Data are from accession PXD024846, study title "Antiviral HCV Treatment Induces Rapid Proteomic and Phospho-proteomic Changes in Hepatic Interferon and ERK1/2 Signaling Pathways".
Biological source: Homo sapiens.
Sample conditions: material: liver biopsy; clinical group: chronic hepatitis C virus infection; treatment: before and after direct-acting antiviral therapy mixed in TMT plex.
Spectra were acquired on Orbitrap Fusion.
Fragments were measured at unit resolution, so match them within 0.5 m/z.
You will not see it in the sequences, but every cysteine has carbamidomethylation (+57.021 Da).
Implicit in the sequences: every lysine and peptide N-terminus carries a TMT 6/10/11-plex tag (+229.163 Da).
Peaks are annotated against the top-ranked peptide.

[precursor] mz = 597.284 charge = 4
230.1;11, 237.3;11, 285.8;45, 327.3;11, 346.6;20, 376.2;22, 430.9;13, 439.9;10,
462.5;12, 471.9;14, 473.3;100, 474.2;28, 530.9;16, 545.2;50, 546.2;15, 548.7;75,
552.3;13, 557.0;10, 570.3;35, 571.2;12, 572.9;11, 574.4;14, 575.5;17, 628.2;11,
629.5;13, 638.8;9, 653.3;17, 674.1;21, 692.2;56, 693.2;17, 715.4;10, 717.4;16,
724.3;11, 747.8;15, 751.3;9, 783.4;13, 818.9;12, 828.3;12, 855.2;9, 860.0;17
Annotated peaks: y1 = 376.2, y2 = 473.3, y2++ = 237.3, y3 = 570.3, y3++ = 285.8, y4 = 751.3, b3 = 545.2, b4 = 692.2, b5 = 855.2, y3-H2O = 552.3, y4-H3PO4 = 653.3, y4-H3PO4++ = 327.3, y5-H3PO4 = 724.3, y8-H3PO4++ = 530.9, y9-H3PO4++ = 574.4, y12-H3PO4++ = 717.4, b14-H3PO4++ = 860.0, prec-H3PO4++++ = 572.9, y2 isotope = 474.2, b3 isotope = 546.2, b4 isotope = 693.2
Matches:
1) AEDM(ox)YSAQSHQAAT(ph)PPK, very strong, 99%
Calculated mass: 2385.1078 Da; Bonds covered: 7 of 16; From protein: G-protein coupled receptor family C group 5 member C (GPRC5C, Q9NQ84); Species: Homo sapiens; Residues the ladder does not order: A1-D3, S6-A13